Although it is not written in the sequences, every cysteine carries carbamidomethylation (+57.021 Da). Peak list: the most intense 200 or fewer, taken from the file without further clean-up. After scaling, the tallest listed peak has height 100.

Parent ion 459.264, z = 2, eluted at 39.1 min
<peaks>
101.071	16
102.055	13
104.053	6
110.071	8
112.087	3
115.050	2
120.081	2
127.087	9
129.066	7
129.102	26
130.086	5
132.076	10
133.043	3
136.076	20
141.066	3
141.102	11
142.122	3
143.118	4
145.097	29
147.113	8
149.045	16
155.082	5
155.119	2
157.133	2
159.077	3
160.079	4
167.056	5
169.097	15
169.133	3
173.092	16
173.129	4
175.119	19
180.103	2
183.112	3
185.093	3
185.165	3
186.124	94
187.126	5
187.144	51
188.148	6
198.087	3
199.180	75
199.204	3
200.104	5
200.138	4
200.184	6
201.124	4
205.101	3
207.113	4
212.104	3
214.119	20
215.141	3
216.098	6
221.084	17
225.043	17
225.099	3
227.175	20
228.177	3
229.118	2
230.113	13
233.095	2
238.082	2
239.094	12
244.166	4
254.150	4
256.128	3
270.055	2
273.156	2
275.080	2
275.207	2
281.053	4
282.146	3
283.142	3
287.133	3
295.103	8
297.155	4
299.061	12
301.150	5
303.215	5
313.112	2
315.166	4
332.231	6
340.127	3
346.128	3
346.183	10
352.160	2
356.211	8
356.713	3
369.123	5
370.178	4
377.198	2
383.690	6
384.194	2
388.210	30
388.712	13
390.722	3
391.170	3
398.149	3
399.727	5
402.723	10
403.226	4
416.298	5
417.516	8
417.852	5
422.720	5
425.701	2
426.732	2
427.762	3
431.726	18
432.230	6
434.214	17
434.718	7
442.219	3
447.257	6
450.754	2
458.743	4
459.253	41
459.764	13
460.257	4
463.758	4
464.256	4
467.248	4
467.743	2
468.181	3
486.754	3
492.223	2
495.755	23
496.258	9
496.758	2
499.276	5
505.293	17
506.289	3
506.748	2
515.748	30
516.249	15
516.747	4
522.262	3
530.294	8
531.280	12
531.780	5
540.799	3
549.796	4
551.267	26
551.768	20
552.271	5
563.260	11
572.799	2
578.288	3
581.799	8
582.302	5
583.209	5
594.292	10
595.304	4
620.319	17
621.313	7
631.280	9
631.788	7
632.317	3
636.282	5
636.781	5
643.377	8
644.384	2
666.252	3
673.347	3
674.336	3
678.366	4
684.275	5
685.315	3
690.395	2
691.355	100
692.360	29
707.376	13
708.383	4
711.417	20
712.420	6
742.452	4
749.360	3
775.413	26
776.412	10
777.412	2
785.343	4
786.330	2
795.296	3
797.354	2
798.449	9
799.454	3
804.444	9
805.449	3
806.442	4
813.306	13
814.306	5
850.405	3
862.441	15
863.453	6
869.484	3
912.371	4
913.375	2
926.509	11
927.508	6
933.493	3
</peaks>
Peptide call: LIADAMRK
How sure: 98%
Modified residues: none; Chemical formula: C39H72N12O11S; Matched intensity: 21%; Order taken from the database: A5-M6
What each peak is: 104.053 immonium M, 112.087 immonium R-NH3, 129.102 y_1-H2O, 130.086 y_1-NH3, 147.113 y_1, 199.180 a_2, 227.175 b_2, 228.177 b_2 iso1, 303.215 y_2, 346.183 y_6++, 402.723 y_7++, 403.226 y_7++ iso1, 450.754 p-NH3++, 505.293 y_4, 620.319 y_5, 673.347 y_6-H2O, 674.336 y_6-NH3, 691.355 y_6, 692.360 y_6 iso1, 804.444 y_7, 805.449 y_7 iso1
Looks chimeric with: TIDSHQDTEVLM[Oxidation]DGKK [z=4] - 215.141 b_2, 275.207 y_2, 332.231 y_3, 447.257 y_4, 594.292 y_5, 707.376 y_6, 806.442 y_7

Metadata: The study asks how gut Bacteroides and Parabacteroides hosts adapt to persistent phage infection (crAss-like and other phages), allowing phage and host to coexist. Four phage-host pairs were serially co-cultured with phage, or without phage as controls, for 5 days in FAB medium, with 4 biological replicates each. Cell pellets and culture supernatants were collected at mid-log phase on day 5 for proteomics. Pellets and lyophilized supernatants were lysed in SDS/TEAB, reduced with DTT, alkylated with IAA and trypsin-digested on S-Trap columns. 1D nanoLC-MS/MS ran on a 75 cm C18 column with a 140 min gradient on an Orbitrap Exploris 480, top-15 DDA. The digesting enzyme was trypsin. Instrument: Orbitrap Exploris 480, HCD.